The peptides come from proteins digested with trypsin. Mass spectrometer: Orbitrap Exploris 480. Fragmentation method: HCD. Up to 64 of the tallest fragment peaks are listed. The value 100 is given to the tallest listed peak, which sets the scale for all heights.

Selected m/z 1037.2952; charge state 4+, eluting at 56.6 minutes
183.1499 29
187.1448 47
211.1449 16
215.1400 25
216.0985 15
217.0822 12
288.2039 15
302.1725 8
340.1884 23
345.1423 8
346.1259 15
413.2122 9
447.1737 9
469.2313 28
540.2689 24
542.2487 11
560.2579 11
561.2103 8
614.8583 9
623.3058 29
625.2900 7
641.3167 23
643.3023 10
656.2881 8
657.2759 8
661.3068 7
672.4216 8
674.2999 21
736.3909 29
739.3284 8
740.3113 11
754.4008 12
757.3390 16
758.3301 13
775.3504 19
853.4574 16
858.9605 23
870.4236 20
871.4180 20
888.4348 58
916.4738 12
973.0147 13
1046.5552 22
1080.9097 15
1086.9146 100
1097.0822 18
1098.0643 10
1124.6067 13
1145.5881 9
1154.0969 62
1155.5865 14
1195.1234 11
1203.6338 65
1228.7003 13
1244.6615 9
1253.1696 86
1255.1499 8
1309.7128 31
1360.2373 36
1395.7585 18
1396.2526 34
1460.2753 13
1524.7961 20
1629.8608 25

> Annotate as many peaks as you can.
1086.9146	y29+++
1253.1696	y22++
1203.6338	y21++
1154.0969	y20++
888.4348	b8+
187.1448	a2+
1360.2373	y24++
1396.2526	y25++ M+1
1309.7128	y23++
183.1499	int. IP-CO
469.2313	int. PIEE
215.1400	b2+
1629.8608	y29++
540.2689	int. PIEEA
340.1884	int. PIE
858.9605	y15++
641.3167	int. PIEEAT
1046.5552	y18++
1524.7961	y27++
871.4180	b8-NH3+
870.4236	b8-H2O+
775.3504	b7+
1395.7585	y25++
1097.0822	y19++
211.1449	int. IP
757.3390	b7-H2O+
288.2039	y2+
346.1259	int. SEE
216.0985	int. TN
758.3301	b7-NH3+
1460.2753	y26++
973.0147	y17++
1228.7003	y11+
1124.6067	y30+++
916.4738	y16++
217.0822	int. SE
542.2487	b5-H2O+
560.2579	b5+
1195.1234	y21-NH3++
643.3023	b6-H2O+
1145.5881	y20-NH3++
1244.6615	y22-NH3++
447.1737	int. SEET
614.8583	y11++
302.1725	b3+
345.1423	int. ETN
672.4216	y5+
661.3068	b6+

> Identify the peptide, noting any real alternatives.
TLSEETNIPIEEATIVVNTFIDNMKDSLLAGDRVEIR
Confidence in the match: 99%

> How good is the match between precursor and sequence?
By calculation the m/z is 1037.2873, which means an error of +7.6 ppm.

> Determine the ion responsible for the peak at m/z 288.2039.
Peak at m/z 288.2039, assigned y2+: the last 2 residues (IR), charge 1+.

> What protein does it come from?
DNA-binding protein HU, beta subunit, putative (DVU_1864, Q72AX6, Nitratidesulfovibrio vulgaris), residues 9 to 45.

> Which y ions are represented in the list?
y2, y5, y11, y15, y16, y17, y18, y19, y20, y21, y22, y23, y24, y25, y26, y27, y29 and y30.